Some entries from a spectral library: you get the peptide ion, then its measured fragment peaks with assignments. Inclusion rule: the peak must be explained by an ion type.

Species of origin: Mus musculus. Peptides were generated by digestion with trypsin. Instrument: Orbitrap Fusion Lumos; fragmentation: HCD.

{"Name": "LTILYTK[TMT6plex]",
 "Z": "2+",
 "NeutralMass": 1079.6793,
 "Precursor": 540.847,
 "mz": [136.076, 187.144, 197.129, 199.181, 215.139, 227.176, 230.170, 249.160, 277.155, 310.213, 328.223, 360.192, 368.234, 376.276, 378.203, 459.314, 477.324, 622.377, 640.387, 735.461, 753.471, 866.555, 967.603],
 "intensity": [0.07, 0.18, 0.19, 0.10, 0.21, 0.05, 0.14, 0.05, 0.03, 0.29, 0.05, 0.03, 0.01, 0.29, 0.01, 0.02, 0.65, 0.08, 1.00, 0.04, 0.50, 0.09, 0.01],
 "assignment": ["immonium Y", "a2", "b2-18", "internal IL-28", "b2", "internal IL", "cleaved tag", "internal LY-28", "internal LY", "b3-18", "b3", "internal LYT-18", "y4-18^2", "y1", "internal LYT", "y2-18", "y2", "y3-18", "y3", "y4-18", "y4", "y5", "y6"]}
Match confidence: 0.99